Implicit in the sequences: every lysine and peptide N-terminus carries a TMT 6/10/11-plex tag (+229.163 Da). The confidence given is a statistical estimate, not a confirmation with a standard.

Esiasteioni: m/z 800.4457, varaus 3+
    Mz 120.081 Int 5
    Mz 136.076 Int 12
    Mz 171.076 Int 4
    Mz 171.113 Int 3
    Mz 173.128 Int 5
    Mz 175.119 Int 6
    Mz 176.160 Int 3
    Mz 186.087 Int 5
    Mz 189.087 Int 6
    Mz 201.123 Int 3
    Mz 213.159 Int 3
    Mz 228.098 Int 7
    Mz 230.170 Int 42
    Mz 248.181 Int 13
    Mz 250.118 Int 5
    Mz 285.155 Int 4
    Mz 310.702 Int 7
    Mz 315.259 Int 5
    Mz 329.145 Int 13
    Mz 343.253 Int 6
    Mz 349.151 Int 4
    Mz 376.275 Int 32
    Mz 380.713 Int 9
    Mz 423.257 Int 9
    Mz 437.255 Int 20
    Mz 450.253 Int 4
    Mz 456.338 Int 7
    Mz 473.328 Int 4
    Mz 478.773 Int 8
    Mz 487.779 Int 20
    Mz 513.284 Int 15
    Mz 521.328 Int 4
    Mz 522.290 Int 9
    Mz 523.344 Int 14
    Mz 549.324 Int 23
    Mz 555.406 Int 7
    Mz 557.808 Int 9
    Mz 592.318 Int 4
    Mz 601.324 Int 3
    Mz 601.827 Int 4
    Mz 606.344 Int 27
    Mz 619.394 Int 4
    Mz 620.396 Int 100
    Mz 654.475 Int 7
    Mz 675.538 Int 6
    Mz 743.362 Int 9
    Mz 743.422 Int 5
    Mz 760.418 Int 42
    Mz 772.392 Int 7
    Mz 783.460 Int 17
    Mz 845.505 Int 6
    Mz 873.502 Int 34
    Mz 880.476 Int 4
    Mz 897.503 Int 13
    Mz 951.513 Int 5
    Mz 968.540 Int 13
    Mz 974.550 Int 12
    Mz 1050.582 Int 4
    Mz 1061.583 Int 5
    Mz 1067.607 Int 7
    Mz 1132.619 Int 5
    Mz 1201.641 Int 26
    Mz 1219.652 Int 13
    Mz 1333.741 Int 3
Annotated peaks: 376.275 y1; 523.344 y2; 620.396 y3; 310.702 y3 2+; 783.460 y4; 897.503 y5; 968.540 y6; 1067.607 y7; 450.253 b2; 549.324 b3; 606.344 b4; 760.418 b6; 873.502 b7; 974.550 b8; 1061.583 b9; 1132.619 b10; 1219.652 b11; 880.476 y5-NH3; 951.513 y6-NH3; 1050.582 y7-NH3; 1201.641 b11-H2O; 521.328 a3; 845.505 a7; 171.076 int. TS-H2O; 171.113 int. GI; 173.128 int. SI-CO; 186.087 int. AN; 189.087 int. TS; 201.123 int. SI; 213.159 int. IV; 285.155 int. VAN; 349.151 int. ANY; 120.081 imm F; 136.076 imm Y; 230.170 intact tag
Candidate sequences:
- YGVGPGITSASIVANYPFK 99%
Modified residues: only the fixed ones
Formula: C107[13C]8H177N23[15N]2O30
Calculated mass: 2398.3302 Da
Matched intensity: 69%
Bond coverage: 16 of 18
From protein: Titin (TTN, A0A5F5PKC5)
Measured neutral mass: 2398.315 Da

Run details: The biological material was derived from Equus caballus. Conditions of this sample: strain: Warmblood; material: gluteus medius muscle; mixed groups: myofibrillar myopathy and control horses in one TMT10 set; extract: RIPA buffer protein extract, tryptic peptides. The proteins underwent trypsin digestion. Note that the instrument was Q Exactive HF.